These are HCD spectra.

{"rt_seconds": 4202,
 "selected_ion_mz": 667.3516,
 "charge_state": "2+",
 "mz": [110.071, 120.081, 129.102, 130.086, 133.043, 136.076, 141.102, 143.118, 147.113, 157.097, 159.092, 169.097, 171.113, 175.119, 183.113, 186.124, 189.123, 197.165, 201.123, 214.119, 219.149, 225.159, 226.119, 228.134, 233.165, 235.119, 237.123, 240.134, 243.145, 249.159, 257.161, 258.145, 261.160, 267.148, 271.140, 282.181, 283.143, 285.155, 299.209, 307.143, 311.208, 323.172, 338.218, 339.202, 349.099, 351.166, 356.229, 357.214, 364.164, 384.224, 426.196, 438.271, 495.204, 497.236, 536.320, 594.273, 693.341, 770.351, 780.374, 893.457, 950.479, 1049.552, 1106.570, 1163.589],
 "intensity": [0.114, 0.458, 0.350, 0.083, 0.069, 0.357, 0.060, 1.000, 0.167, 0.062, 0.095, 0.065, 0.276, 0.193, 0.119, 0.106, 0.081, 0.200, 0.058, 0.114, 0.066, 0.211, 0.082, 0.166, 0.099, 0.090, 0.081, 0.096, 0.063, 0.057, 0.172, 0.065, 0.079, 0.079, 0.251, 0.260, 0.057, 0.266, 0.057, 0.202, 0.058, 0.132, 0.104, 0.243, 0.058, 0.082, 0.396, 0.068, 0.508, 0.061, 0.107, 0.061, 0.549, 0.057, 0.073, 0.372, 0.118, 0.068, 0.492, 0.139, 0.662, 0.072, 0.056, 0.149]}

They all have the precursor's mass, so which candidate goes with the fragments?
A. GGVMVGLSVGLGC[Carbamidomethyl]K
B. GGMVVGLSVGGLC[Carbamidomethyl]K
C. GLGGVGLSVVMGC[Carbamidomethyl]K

Option C. Count of matched b and y ions: 4 for A, 2 for B and 16 for C.

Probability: 99%
Interpreted peaks:
y1-H2O+: 129.10
y1-NH3+: 130.09
Imm-C(cam): 133.04
a2+: 143.12
y1+: 147.11
internal-GV: 157.10
b2+: 171.11
internal-LS-H2O: 183.11
internal-LS: 201.12
internal-GGV: 214.12
b3+: 228.13
internal-GLS-H2O: 240.13
a4+: 257.16
internal-GLS: 258.15
b4-H2O+: 267.15
internal-GGVG: 271.14
b4+: 285.16
y2+: 307.14
internal-MGC[Carbamidomethyl]: 349.10
a5+: 356.23
internal-VGLS: 357.21
y3+: 364.16
b5+: 384.22
y4+: 495.20
b7-H2O+: 536.32
y5+: 594.27
y6+: 693.34
y7+: 780.37
y8+: 893.46
y9+: 950.48
y10+: 1049.55
y11+: 1106.57
y12+: 1163.59